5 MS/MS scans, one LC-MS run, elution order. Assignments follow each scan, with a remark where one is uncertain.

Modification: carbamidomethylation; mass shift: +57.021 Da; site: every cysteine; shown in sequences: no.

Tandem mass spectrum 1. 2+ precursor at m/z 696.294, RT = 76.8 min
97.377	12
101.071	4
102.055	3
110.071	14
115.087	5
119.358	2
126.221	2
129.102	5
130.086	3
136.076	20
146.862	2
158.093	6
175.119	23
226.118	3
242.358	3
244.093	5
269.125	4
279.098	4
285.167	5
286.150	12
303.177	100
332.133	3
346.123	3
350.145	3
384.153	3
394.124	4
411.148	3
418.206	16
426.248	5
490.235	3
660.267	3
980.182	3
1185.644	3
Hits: unidentified

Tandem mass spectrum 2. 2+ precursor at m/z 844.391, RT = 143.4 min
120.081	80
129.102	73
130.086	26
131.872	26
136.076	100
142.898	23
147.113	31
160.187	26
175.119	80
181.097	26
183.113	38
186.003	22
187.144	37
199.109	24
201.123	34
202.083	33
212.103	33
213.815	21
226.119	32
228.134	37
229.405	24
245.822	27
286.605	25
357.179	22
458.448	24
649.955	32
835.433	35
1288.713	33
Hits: unassigned

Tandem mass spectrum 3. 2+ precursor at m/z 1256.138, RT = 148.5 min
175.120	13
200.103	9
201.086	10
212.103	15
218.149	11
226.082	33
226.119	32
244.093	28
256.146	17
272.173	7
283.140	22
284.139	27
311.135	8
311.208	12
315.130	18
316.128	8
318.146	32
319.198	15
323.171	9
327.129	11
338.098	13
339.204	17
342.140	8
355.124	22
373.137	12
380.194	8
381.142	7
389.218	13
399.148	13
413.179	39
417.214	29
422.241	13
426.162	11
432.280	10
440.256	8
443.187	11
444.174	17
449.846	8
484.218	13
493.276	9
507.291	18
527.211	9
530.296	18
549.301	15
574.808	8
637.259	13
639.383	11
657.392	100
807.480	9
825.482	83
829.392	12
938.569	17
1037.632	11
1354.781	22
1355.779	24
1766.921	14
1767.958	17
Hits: not identified

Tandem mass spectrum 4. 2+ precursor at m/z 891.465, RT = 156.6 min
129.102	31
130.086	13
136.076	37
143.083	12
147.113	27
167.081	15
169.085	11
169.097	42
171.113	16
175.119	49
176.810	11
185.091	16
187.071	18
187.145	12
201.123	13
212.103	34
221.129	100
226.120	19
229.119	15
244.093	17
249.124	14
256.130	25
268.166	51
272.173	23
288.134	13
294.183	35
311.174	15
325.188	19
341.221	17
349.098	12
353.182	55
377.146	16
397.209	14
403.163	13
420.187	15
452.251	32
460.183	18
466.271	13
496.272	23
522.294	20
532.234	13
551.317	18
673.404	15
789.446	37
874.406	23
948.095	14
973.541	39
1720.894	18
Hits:
* TFGGDAFLPSPAVVEFK	0.90
Ion assignments: 221.129 = a_2 | 353.182 = internal PSPA | 268.166 = internal PAV | 973.541 = y_9 | 789.446 = y_7 | 294.183 = y_2 | 452.251 = internal PSPAV | 129.102 = y_1-H2O | 147.113 = y_1 | 256.130 = internal SPA | 522.294 = y_4 | 460.183 = b_5-H2O | 551.317 = internal PSPAVV | 244.093 = internal GDA | 377.146 = internal FGGD | 249.124 = b_2 | 288.134 = b_3-H2O | 130.086 = y_1-NH3

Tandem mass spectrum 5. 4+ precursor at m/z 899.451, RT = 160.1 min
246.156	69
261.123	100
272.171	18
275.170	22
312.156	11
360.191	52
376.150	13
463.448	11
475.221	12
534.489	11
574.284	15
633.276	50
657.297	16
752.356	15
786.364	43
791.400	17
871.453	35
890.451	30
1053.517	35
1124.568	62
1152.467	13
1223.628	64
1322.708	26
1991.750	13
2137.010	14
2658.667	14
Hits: none found

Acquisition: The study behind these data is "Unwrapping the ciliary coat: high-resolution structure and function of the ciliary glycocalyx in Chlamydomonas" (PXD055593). In terms of species, the sample is from Chlamydomonas reinhardtii. Experimental condition: strain: M32; genotype: wild type; material: isolated cilia. Enzyme: trypsin. Mass spectrometer: Q Exactive HF. Fragmentation method: HCD.